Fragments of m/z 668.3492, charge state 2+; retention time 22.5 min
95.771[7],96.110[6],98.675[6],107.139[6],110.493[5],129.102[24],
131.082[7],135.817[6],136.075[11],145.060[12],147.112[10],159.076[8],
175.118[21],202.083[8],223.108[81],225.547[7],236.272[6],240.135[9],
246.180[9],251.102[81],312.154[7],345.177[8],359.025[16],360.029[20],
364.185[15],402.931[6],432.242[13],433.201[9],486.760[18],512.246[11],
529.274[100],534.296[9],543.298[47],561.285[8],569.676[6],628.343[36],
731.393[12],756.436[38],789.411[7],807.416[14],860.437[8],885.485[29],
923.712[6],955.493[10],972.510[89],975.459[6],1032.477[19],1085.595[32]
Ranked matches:
  SYLSEKVPQER	99%
Chemical formula: C58H94N16O20
Matched intensity: 72%
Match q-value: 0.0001
Protein: Uncharacterized protein (ASPBRDRAFT_119451, A0A1L9USW0)
Location: 275-285
Taxon: Aspergillus brasiliensis
Fragment annotation:
95.771[7] (?),96.110[6] (?),98.675[6] (?),107.139[6] (?),110.493[5] (?),129.102[24] (?),
131.082[7] (?),135.817[6] (?),136.075[11] (imm(Y)),145.060[12] (?),147.112[10] (?),159.076[8] (?),
175.118[21] (y1),202.083[8] (?),223.108[81] (a2),225.547[7] (?),236.272[6] (?),240.135[9] (?),
246.180[9] (?),251.102[81] (b2),312.154[7] (?),345.177[8] (SEK internal),359.025[16] (?),360.029[20] (?),
364.185[15] (b3),402.931[6] (?),432.242[13] (?),433.201[9] (b4-H2O),486.760[18] (y8²⁺),512.246[11] (y4-NH3),
529.274[100] (y4),534.296[9] (y9-H2O²⁺),543.298[47] (y9²⁺),561.285[8] (?),569.676[6] (?),628.343[36] (y5),
731.393[12] (?),756.436[38] (y6),789.411[7] (b7-H2O),807.416[14] (b7),860.437[8] (?),885.485[29] (y7),
923.712[6] (?),955.493[10] (y8-NH3),972.510[89] (y8),975.459[6] (?),1032.477[19] (?),1085.595[32] (y9)

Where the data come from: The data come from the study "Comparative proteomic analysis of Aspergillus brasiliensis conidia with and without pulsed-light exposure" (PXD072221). This one is from Aspergillus brasiliensis CBS 101740. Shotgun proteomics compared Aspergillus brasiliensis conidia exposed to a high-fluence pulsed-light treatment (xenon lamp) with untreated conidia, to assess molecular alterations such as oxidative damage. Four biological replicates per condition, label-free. Experimental condition: strain: CBS 101740; material: conidia; treatment: untreated control; dose: 0 J/cm2. Proteolysis was carried out with trypsin. Acquisition instrument: Q Exactive HF.